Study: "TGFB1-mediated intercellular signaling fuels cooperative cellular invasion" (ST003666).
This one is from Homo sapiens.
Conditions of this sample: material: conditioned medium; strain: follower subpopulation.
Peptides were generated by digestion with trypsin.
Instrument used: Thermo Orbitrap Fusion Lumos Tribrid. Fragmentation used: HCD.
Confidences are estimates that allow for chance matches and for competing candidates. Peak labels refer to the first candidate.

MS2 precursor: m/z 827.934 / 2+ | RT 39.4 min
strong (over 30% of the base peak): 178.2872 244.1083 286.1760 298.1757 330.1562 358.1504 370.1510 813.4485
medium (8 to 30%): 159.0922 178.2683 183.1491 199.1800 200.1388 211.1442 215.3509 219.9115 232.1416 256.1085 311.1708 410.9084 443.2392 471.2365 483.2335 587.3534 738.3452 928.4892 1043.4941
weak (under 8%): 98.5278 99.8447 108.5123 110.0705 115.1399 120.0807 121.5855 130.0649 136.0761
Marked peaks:
- 232.14: y2
- 587.35: y5
- 813.45: y7
- 1043.49: y9
- 199.18: a2
First choice: IIGGTGLDDPEILEGR - fairly high
Calculated mass: 1653.8574 Da | Backbone bonds with an ion: 4 of 15 | Source protein: S-methyl-5'-thioadenosine phosphorylase (MTAP, Q13126) | Organism: Homo sapiens | Neutral mass: 1653.853 Da | Termini: one end was not made by the enzyme | Order taken from the database: I1-L7, P10-E11, I12-E14, G15-R16